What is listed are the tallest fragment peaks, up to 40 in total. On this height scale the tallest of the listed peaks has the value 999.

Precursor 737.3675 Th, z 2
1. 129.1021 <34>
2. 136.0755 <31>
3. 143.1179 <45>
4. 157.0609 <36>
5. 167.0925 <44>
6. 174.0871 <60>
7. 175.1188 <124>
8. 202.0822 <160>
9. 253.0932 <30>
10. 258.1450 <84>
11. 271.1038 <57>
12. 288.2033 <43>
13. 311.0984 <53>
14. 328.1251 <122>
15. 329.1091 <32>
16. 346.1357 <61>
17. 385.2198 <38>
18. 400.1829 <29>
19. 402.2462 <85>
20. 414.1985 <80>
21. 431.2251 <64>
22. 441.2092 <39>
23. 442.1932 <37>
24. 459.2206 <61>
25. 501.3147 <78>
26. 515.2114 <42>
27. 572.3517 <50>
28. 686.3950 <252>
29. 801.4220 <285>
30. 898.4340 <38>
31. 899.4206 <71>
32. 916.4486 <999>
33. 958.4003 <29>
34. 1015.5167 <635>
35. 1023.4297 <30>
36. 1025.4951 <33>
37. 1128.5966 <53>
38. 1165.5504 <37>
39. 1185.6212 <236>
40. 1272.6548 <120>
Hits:
  NSSGLVN[Deamidated]DNAVNIR, confident, 99%
Elemental formula: C59H100N20O24 | Precursor error: -1.0 ppm | Intensity explained: 88% | Bonds covered: 12 of 13 | Neutral mass: 1472.720 Da
Fragment annotation: 174.0871 a2+; 175.1188 y1+; 202.0822 b2+; 258.1450 internal SGL; 271.1038 b3-H2O+; 288.2033 y2+; 328.1251 b4-H2O+; 329.1091 b4-NH3+; 346.1357 b4+; 385.2198 y3-NH3+; 400.1829 internal DNAV; 402.2462 y3+; 431.2251 a5+; 441.2092 b5-H2O+; 442.1932 b5-NH3+; 459.2206 b5+; 501.3147 y4+; 572.3517 y5+; 686.3950 y6+; 801.4220 y7+; 898.4340 y8-H2O+; 899.4206 y8-NH3+; 916.4486 y8+; 1015.5167 y9+; 1128.5966 y10+; 1185.6212 y11+; 1272.6548 y12+

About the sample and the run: The sample was taken from Plasmodium berghei anka. Experimental condition: strain: ANKA; extract: anti-HA co-immunoprecipitation.